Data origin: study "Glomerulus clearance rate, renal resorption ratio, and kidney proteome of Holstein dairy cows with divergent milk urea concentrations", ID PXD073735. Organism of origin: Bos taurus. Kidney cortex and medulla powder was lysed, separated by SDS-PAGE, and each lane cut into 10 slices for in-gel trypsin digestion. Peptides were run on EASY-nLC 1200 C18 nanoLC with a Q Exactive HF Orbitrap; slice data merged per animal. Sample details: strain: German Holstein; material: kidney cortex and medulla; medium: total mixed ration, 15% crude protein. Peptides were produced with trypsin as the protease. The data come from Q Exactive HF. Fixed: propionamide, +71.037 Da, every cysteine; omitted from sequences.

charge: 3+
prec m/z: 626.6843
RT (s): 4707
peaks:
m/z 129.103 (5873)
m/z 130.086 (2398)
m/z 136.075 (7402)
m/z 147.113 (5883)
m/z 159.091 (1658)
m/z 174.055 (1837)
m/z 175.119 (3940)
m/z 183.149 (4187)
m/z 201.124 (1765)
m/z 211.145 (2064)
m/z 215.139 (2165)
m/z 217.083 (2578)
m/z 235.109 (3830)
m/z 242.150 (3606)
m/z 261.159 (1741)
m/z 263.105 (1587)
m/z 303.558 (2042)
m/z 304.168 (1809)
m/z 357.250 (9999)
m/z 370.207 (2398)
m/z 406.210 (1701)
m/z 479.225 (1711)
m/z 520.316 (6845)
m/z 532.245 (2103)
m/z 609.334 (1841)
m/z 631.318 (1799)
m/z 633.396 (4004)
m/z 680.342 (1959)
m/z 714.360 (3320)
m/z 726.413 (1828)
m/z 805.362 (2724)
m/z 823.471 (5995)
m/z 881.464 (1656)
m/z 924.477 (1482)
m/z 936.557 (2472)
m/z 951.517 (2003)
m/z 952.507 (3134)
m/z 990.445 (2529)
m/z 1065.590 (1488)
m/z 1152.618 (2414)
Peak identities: y3 357.25, immonium Y 136.08, y4 520.32, y6 823.47, y1 147.11, y1-H2O 129.10, int(PI-CO) 183.15, y5 633.40, b2 242.15, int(SE) 217.08, y7 936.56, y9 1152.62, y1-NH3 130.09, b3 370.21, int(PI) 211.15, b6-H2O 609.33, b7 726.41, int(TV) 201.12, immonium W 159.09, y8 1065.59, b9-H2O 924.48
Peptide call: LQQVGTVSELW[Trp->Kynurenin]IYPIK
Reliability: 90%
PTMs: oxidation to kynurenine on W11; Calculated monoisotopic mass: 1877.0299 Da; Precursor mass error: +0.6 ppm; Bonds covered: 10 of 15